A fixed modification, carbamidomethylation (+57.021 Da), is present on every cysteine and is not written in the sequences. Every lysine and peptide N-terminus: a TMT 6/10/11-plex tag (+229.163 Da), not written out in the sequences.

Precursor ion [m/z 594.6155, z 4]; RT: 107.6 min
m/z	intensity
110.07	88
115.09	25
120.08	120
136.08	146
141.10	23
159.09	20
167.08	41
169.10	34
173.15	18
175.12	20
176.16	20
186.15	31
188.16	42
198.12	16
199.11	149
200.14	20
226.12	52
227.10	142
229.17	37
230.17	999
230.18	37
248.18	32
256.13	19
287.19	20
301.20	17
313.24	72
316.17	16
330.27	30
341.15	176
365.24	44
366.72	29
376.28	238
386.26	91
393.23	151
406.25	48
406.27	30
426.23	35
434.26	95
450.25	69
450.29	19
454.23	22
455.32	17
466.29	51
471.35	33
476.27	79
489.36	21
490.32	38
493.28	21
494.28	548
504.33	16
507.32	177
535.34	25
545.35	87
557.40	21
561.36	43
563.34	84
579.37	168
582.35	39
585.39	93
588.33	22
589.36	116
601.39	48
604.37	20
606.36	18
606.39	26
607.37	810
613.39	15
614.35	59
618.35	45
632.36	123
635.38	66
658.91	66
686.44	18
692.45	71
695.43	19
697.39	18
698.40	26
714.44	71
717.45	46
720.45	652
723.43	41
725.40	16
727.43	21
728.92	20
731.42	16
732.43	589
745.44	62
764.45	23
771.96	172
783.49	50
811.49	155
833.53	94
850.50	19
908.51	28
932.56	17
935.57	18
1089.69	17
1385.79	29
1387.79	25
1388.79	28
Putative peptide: YTIIIPENLKPQMK (prob. 0.99)
Modifications: only the fixed ones
Formula: C102[13C]12H190N21[15N]3O27S
Monoisotopic mass: 2374.4267 Da
Share of listed intensity explained: 73%
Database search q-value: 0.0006
Protein match: Cytoplasmic aconitate hydratase (ACO1, P21399)
Location: 835-848
Taxon: Homo sapiens
Neutral mass: 2374.433 Da
Fragment assignments:
136.08: imm(Y)
198.12: int. PQ-28
199.11: int. PE-28
226.12: int. PQ
227.10: int. PE
230.17: tag ion
341.15: int. PEN
365.24: a1
366.72: y4^2
376.28: y1
393.23: b1
454.23: int. IPEN
455.32: int. KP
466.29: a2
471.35: int. LK
476.27: b2-18
494.28: b2
507.32: y2
545.35: y5^2
579.37: a3
585.39: int. NLK
589.36: b3-18
607.37: b3
618.35: y3-17
635.38: y3
658.91: y7^2
692.45: a4
714.44: int. ENLK
720.45: b4
723.43: y8^2
732.43: y4
771.96: y9^2
811.49: int. PENLK
833.53: b5
1089.69: y5

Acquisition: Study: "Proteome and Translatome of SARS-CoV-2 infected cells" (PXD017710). This sample is of Homo sapiens origin. Conditions of this sample: run type: fraction series; material: cells; fraction: 8. Proteolysis: trypsin. Instrument: Q Exactive HF; fragmentation: HCD.